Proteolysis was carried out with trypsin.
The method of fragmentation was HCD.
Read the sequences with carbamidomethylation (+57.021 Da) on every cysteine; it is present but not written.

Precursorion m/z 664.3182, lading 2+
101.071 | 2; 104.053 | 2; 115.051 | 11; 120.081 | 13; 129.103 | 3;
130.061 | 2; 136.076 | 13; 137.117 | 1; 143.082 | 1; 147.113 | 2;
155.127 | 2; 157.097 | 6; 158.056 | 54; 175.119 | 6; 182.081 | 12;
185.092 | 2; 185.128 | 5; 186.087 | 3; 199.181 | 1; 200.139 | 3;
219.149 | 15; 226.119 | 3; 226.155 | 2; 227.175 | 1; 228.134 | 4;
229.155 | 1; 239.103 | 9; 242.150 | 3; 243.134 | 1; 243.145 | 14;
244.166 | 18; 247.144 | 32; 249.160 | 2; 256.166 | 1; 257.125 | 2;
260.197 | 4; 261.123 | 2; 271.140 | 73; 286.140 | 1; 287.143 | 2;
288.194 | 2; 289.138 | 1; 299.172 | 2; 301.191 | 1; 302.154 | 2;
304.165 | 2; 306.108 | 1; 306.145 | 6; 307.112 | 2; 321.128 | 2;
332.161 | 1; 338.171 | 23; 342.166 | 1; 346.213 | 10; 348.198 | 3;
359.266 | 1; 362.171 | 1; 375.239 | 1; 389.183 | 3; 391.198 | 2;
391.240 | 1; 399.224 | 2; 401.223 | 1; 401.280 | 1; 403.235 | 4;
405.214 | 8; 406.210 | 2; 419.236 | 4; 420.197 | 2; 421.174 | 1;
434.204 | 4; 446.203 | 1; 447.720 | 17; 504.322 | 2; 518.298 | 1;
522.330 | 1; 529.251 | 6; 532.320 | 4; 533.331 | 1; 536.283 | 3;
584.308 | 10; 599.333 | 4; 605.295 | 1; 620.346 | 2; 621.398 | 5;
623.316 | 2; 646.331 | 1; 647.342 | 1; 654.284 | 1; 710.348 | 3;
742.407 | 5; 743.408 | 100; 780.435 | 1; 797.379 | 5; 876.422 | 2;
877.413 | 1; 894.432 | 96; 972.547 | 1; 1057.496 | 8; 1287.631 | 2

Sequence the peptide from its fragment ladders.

A neutral mass of 1326.622 Da follows from the precursor at m/z 664.3182 with charge 2+.

For the y series, read from the C-terminus and start from water plus a proton (19.018):
y1 175.119: +156.101 = R
y 536.283: +361.164 = an unread stretch
y 623.316: +87.033 = S
y 710.348: +87.032 = S
y 797.379: +87.031 = S
y 894.432: +97.053 = P
y 1057.496: +163.064 = Y
Remainder from the last y ion to MH+: 270.13 = a gap that may be N + R (this step gives no order)

The b ions, taken from the N-terminus, build up from a proton (1.007):
b1 158.056: +157.049 = N with the terminal +43.01
b2 271.140: +113.084 = L/I
b3 434.204: +163.064 = Y

The steps fix [Carbamyl]-NLYPSSS[361.164]R, where a mass stands for residues that they leave open. L is written for L/I.

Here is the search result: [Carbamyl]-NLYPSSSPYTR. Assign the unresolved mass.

361.164 = PYT (calculated 361.164)
Peptide mass: 1326.620 Da (calculated).

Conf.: firm
Fragment annotation: 894.432 y8, 271.140 b2, 158.056 b1, 447.720 y8 2+, 243.145 a2, 136.076 immonium Y, 1057.496 y9, 529.251 y9 2+, 157.097 internal PS-CO, 175.119 y1, 797.379 y7, 434.204 b3, 536.283 y4, 710.348 y6, 406.210 a3, 261.123 internal YP, 623.316 y5, 130.061 a1, 876.422 y8-H2O, 185.092 internal PS, 877.413 y8-NH3, 362.171 internal PYT